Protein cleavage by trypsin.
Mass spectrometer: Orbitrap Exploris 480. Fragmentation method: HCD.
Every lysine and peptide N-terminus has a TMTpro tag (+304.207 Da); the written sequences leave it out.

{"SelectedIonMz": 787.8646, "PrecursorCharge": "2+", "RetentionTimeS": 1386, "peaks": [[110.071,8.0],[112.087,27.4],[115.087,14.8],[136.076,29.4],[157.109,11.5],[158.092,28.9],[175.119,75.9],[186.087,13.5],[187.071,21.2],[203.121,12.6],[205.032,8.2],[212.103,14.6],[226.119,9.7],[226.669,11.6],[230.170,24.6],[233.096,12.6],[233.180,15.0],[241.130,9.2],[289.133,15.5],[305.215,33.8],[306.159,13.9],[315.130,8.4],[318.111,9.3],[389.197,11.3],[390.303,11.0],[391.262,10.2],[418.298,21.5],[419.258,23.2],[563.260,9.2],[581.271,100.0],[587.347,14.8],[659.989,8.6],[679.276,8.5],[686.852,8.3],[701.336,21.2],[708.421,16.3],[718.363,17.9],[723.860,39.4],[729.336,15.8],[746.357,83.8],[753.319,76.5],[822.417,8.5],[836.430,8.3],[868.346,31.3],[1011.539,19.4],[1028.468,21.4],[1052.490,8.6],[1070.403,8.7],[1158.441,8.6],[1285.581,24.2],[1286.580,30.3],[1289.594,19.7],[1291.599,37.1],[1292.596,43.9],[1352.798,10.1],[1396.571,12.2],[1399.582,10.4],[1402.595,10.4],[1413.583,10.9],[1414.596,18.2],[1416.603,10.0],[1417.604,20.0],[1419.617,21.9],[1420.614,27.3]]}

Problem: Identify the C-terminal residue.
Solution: Arginine, R.

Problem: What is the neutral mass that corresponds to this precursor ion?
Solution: Subtract 1.00728 from the m/z and multiply the result by 2: 1573.715 Da.

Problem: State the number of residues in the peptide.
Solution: Residue count: 12.

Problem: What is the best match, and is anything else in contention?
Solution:
1. LSSDDGDSSTMR - 0.99

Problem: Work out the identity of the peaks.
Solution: 581.271 is y5, 753.319 is y7, 175.119 is y1, 305.215 is cleaved tag, 868.346 is y8, 158.092 is y1-NH3, 112.087 is immonium R-NH3, 418.298 is b1, 289.133 is y2-NH3, 306.159 is y2, 157.109 is y1-H2O, 389.197 is y3-H2O, 390.303 is a1, 563.260 is y5-H2O, 1070.403 is y10, 679.276 is y6-NH3, 822.417 is b5

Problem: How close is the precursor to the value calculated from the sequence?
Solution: Theoretical m/z = 787.8680, thus error = -4.3 ppm.

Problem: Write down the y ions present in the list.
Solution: y1, y2, y5, y7, y8 and y10.